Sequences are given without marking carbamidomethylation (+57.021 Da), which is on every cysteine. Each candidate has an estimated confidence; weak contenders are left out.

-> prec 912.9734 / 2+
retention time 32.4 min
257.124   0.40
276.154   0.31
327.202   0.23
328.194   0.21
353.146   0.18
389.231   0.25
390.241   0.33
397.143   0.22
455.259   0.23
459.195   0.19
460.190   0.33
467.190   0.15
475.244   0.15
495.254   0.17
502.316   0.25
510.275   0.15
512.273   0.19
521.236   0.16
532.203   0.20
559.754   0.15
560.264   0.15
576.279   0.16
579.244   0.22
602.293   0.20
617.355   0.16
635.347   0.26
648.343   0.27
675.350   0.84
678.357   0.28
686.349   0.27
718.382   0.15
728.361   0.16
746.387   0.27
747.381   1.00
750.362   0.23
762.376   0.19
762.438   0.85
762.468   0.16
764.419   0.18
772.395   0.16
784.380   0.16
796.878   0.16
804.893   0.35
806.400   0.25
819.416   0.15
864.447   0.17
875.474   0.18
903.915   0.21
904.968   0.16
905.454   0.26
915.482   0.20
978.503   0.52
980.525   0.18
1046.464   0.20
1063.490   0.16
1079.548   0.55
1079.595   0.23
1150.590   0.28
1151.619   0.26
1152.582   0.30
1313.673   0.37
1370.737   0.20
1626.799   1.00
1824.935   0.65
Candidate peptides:
* VVQQGYATSEPYLIEK: almost certain, 99%
Mods: none
Monoisotopic mass: 1823.9305 Da
Error: +0.9 ppm
Share of listed intensity explained: 45%
Backbone bonds with an ion: 11 of 15
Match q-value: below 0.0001
Protein match: ABC transporter substrate-binding protein (CCNA_02716, A0A0H3CCW7)
Position in protein: 182-197
Organism: Caulobacter vibrioides
Neutral mass: 1823.932 Da
Order not shown by the fragments: S9-E10, P11-Y12, E15-K16
Ions assigned: 276.15 y2 +EK | 389.23 y3 +I | 502.32 y4 +L | 762.44 y6 +PY | 978.50 y8 +SE | 1079.55 y9 +T | 1150.59 y10 +A | 1313.67 y11 +Y | 1626.80 y14 +QQG | 327.20 b3 +VVQ | 455.26 b4 +Q | 512.27 b5 +G | 675.35 b6 +Y | 746.39 b7 +A | 1063.49 b10 +TSE | 804.89 y14-H2O++ | 495.25 b5-NH3 | 728.36 b7-H2O | 1046.46 b10-NH3 | 718.38 a7 | 1824.94 prec

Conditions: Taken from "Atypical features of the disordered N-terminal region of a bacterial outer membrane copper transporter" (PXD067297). Sample source (organism): Caulobacter vibrioides NA1000. Protease used: trypsin. Instrument for these spectra: timsTOF Pro.